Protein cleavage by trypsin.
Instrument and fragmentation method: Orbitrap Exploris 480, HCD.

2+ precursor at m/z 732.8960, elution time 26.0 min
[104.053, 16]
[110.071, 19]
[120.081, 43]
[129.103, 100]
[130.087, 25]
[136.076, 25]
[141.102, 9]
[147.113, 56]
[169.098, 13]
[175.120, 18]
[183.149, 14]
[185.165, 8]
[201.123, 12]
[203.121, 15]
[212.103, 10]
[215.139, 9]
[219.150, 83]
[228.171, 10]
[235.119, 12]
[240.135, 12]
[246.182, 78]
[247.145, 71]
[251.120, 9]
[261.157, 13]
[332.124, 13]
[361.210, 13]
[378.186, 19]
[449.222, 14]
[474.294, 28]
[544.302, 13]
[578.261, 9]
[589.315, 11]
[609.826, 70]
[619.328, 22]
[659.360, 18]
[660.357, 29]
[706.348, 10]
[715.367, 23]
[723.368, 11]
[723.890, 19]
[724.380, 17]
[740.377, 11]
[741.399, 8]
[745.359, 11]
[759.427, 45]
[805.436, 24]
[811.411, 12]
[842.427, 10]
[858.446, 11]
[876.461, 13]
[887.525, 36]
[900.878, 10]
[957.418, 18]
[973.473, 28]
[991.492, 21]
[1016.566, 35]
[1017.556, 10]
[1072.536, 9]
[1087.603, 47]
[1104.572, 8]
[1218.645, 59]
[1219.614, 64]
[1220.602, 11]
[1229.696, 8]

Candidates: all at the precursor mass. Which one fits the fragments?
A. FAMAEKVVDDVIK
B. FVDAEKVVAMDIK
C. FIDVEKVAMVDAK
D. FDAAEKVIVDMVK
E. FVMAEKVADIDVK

Selected: E, FVMAEKVADIDVK.

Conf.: 99%
Peak identities:
104.05,immonium M
120.08,immonium F
129.10,y1-H2O
130.09,y1-NH3
147.11,y1
219.15,a2
228.17,y2-H2O
246.18,y2
247.15,b2
361.21,y3
378.19,b3
449.22,b4
474.29,y4
544.30,y10++
578.26,b5
589.32,y5
609.83,y11++
659.36,y12++
660.36,y6
723.89,prec-H2O++
724.38,prec-NH3++
759.43,y7
805.44,b7
858.45,b8-H2O
876.46,b8
887.53,y8
973.47,b9-H2O
991.49,b9
1016.57,y9
1087.60,y10
1104.57,b10
1218.65,y11
1219.61,b11